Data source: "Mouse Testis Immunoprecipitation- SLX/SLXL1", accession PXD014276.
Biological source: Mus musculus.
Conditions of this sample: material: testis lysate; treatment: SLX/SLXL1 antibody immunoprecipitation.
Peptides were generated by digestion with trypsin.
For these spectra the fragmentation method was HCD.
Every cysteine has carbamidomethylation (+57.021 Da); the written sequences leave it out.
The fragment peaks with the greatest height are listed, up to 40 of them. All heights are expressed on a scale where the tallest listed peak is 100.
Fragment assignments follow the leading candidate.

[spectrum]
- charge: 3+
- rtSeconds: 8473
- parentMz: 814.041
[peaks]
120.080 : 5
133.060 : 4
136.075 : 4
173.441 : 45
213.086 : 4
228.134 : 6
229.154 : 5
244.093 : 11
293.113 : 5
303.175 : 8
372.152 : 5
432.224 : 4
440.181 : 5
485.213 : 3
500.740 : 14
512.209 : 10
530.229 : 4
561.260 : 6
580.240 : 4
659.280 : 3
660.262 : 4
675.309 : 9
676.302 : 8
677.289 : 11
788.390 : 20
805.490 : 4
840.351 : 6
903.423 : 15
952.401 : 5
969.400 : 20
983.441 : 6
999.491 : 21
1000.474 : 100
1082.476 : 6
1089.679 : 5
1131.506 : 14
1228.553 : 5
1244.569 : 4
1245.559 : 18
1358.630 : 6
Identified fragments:
120.080  imm(F)
136.075  imm(Y)
213.086  PN[+0.9840] internal
228.134  LN internal
244.093  b2
293.113  YE internal
303.175  y2
372.152  b3
432.224  y3
440.181  FYE internal
500.740  y8++
512.209  b5-H2O
530.229  b5
561.260  y4
659.280  b6-H2O
660.262  b6-NH3
675.309  y5
677.289  b6
788.390  y6
840.351  b7
903.423  y7
969.400  b8
983.441  y8-NH3
1000.474  y8
1082.476  b9
1131.506  y9
1245.559  y10
1358.630  y11
Proposed sequence: DQQSAFYEILNMPN[+0.9840]LNEEQR
Reliability: 0.98
Modified residues: deamidation on N14
Formula: C104H158N28O38S
Monoisotopic mass: 2439.1013 Da
Intensity explained: 74%
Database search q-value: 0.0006
Protein: Immunoglobulin G-binding protein A (spa, P38507)
Protein's organism: Staphylococcus aureus